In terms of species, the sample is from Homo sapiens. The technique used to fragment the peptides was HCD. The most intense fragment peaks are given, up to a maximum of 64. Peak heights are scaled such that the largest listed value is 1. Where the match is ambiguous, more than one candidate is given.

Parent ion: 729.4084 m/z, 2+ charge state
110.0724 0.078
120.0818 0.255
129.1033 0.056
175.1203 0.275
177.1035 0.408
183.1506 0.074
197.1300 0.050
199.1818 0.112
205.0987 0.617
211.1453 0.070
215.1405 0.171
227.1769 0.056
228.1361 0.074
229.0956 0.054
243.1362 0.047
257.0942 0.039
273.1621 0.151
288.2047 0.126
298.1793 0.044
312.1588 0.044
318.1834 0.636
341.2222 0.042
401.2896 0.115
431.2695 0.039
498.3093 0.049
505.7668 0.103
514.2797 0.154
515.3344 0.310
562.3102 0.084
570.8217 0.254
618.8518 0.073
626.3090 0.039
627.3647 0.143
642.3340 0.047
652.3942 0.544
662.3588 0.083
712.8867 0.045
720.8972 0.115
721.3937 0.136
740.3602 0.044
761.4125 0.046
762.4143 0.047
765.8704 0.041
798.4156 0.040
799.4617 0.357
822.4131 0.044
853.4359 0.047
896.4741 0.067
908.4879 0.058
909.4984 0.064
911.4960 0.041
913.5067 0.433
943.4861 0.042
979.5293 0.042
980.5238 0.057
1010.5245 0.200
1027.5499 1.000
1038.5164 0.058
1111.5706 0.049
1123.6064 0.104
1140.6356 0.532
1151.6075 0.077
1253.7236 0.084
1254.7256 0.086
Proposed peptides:
1) GFLLNNFHNLLR - 0.99
Modifications: none; Elemental formula: C68H104N20O16; Explained intensity: 82%; Protein: Short transient receptor potential channel 4-associated protein (TRPC4AP, Q8TEL6); Position in protein: 723-734; Observed mass: 1456.802 Da; Order not fixed by the main ion series: G1-F2
Fragment assignments: 110.0724 -> Imm-H; 120.0818 -> Imm-F; 175.1203 -> y1; 177.1035 -> a2; 199.1818 -> int LL-CO; 205.0987 -> b2; 227.1769 -> int LL; 228.1361 -> int LN; 229.0956 -> int NN; 288.2047 -> y2; 318.1834 -> b3; 341.2222 -> int LLN; 401.2896 -> y3; 431.2695 -> b4; 498.3093 -> y4-NH3; 505.7668 -> y8-NH3++; 514.2797 -> y8++; 515.3344 -> y4; 562.3102 -> y9-NH3++; 570.8217 -> y9++; 618.8518 -> y10-NH3++; 627.3647 -> y10++; 642.3340 -> b6-NH3; 652.3942 -> y5; 720.8972 -> p-NH3++; 721.3937 -> p-NH3++ M+1; 799.4617 -> y6; 896.4741 -> y7-NH3; 913.5067 -> y7; 943.4861 -> b8; 1010.5245 -> y8-NH3; 1027.5499 -> y8; 1123.6064 -> y9-NH3; 1140.6356 -> y9; 1253.7236 -> y10; 1254.7256 -> y10 M+1